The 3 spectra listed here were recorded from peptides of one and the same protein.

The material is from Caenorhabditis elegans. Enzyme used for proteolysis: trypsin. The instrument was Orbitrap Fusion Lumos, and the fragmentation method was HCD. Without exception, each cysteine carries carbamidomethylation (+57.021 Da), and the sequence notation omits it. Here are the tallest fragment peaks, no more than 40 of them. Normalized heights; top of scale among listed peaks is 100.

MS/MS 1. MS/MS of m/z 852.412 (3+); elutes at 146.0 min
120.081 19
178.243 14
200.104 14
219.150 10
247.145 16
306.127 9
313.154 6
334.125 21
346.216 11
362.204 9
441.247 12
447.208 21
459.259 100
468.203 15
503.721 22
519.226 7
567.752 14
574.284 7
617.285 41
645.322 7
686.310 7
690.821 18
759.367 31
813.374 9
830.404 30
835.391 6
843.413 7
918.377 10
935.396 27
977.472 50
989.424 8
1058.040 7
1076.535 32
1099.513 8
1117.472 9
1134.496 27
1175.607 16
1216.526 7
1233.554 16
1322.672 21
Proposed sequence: M[Oxidation]WITNSGEAQVFVVFANADPSQK (high, 99%)
Ion assignments:
| m/z | ion |
|---|---|
| 120.08 | imm(F) |
| 200.10 | internal-AQ |
| 219.15 | internal-VF-CO |
| 247.15 | internal-VF |
| 306.13 | a2 |
| 313.15 | internal-PSQ |
| 334.13 | b2 |
| 346.22 | internal-VFV |
| 362.20 | y3 |
| 441.25 | y4-H2O |
| 447.21 | b3 |
| 459.26 | y4 |
| 574.28 | y5 |
| 645.32 | y6 |
| 759.37 | y7 |
| 813.37 | y8-NH3 |
| 830.40 | y8 |
| 918.38 | b8-NH3 |
| 935.40 | b8 |
| 977.47 | y9 |
| 1076.54 | y10 |
| 1117.47 | b10-NH3 |
| 1134.50 | b10 |
| 1175.61 | y11 |
| 1216.53 | b11-NH3 |
| 1233.55 | b11 |
| 1322.67 | y12 |

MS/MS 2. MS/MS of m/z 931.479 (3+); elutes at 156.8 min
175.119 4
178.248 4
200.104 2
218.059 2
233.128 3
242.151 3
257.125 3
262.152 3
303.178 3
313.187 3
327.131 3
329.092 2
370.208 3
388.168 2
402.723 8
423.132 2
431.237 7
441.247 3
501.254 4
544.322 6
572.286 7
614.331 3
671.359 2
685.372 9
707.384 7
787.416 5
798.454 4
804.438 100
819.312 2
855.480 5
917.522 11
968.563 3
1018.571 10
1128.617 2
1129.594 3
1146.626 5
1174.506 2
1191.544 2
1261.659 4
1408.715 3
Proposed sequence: IAIGAQMIGLAQGCFDQTIPYLQQR (high, 99%)
Ion assignments:
| m/z | ion |
|---|---|
| 175.12 | y1 |
| 200.10 | internal-AQ |
| 218.06 | internal-GC |
| 242.15 | internal-LQ |
| 257.13 | internal-QQ |
| 303.18 | y2 |
| 313.19 | internal-LAQ |
| 370.21 | internal-LQQ |
| 388.17 | internal-GAQM |
| 402.72 | y6++ |
| 423.13 | internal-CFD |
| 431.24 | y3 |
| 544.32 | y4 |
| 685.37 | b7 |
| 707.38 | y5 |
| 787.42 | y6-NH3 |
| 798.45 | b8 |
| 804.44 | y6 |
| 855.48 | b9 |
| 917.52 | y7 |
| 968.56 | b10 |
| 1018.57 | y8 |
| 1128.62 | y9-H2O |
| 1129.59 | y9-NH3 |
| 1146.63 | y9 |
| 1261.66 | y10 |
| 1408.72 | y11 |

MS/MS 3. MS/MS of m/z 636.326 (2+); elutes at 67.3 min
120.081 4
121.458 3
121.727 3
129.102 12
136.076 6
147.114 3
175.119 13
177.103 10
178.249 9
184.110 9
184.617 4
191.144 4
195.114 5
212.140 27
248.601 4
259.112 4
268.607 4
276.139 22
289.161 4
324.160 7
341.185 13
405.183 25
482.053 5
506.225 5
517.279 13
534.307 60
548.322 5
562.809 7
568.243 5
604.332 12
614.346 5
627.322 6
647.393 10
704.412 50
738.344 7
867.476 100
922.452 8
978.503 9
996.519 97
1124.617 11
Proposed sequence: M[Oxidation]KEYGIPYVR (high, 99%)
Ion assignments:
| m/z | ion |
|---|---|
| 136.08 | imm(Y) |
| 175.12 | y1 |
| 212.14 | b2-CH4SO |
| 259.11 | b2-NH3 |
| 276.14 | b2 |
| 341.19 | b3-CH4SO |
| 405.18 | b3 |
| 517.28 | y4-NH3 |
| 534.31 | y4 |
| 562.81 | y9++ |
| 568.24 | b4 |
| 604.33 | precursor-CH4SO++ |
| 627.32 | precursor-H2O++ |
| 647.39 | y5 |
| 704.41 | y6 |
| 738.34 | b6 |
| 867.48 | y7 |
| 978.50 | y8-H2O |
| 996.52 | y8 |
| 1124.62 | y9 |

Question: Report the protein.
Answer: Short/branched chain specific acyl-CoA dehydrogenase, mitochondrial (acdh-1, H2KZG6).

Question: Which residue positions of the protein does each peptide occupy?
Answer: MWITNSGEAQVFVVFANADPSQK (197-219), IAIGAQMIGLAQGCFDQTIPYLQQR (286-310), MKEYGIPYVR (347-356).

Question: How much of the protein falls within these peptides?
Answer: Residues covered: 58; residues in the protein: 427; coverage: 14%.